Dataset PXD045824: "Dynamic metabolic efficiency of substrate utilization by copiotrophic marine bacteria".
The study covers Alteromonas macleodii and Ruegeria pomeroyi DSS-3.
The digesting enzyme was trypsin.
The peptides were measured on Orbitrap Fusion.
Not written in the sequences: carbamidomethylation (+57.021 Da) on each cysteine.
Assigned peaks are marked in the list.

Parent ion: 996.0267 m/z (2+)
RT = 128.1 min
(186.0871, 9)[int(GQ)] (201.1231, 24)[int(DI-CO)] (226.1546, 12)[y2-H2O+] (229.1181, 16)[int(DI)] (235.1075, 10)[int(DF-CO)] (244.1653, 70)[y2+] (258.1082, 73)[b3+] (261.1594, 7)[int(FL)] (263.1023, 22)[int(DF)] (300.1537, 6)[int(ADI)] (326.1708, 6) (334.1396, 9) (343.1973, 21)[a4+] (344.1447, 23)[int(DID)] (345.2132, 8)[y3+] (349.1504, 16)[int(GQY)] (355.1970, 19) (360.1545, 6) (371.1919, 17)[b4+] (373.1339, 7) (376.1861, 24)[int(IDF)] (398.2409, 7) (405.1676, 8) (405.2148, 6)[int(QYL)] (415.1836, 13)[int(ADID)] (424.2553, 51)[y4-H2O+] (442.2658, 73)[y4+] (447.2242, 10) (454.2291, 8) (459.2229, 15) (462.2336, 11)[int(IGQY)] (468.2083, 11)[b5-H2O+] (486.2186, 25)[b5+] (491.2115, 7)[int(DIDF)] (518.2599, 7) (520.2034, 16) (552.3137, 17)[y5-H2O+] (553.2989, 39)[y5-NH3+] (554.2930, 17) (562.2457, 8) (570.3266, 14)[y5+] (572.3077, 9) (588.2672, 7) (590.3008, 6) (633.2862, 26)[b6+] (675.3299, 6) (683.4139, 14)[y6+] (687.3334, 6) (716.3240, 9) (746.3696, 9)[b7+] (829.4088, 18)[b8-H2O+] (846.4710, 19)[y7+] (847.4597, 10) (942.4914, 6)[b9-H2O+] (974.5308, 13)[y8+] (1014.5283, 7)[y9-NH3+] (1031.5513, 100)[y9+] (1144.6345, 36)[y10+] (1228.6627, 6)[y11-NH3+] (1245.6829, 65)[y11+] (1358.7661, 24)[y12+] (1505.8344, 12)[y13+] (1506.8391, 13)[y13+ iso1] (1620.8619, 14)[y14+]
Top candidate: AADIDFLTIGQYLQPTPK
Confidence in the match: 0.99
Runners-up: none
Mods: none
Formula: C92H143N21O28
Monoisotopic mass: 1990.0411 Da
Precursor error: -1.2 ppm
Intensity explained: 84%
Bonds covered: 14 of 17
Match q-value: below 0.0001
Organism: Ruegeria pomeroyi